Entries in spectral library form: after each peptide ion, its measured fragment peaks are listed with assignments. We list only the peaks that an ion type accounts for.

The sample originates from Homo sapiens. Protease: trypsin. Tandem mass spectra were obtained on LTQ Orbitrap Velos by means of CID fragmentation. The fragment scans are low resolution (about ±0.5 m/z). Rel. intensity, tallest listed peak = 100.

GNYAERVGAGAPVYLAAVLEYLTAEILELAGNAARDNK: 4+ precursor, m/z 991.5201
(790.5,2.8) b7
(793.1,12.8) y15^2+
(795.6,16.7) b16^2+
(831.2,14.5) b17^2+
(843.6,38.4) y16^2+
(845.5,6.8) y8
(880.7,14.5) b18^2+
(899.9,9.8) y17^2+
(937.1,8.2) b19^2+
(1001.9,9.2) b20^2+
(1046.3,100.0) y19^2+
(1083.3,12.8) b21^2+
(1102.7,58.8) y20^2+
(1139.8,15.8) b22^2+
(1152.2,39.1) y21^2+
(1187.8,35.4) y22^2+
(1223.3,26.6) y23^2+
(1271.8,3.5) y12
(1459.6,11.7) y27^2+
Conf.: 0.99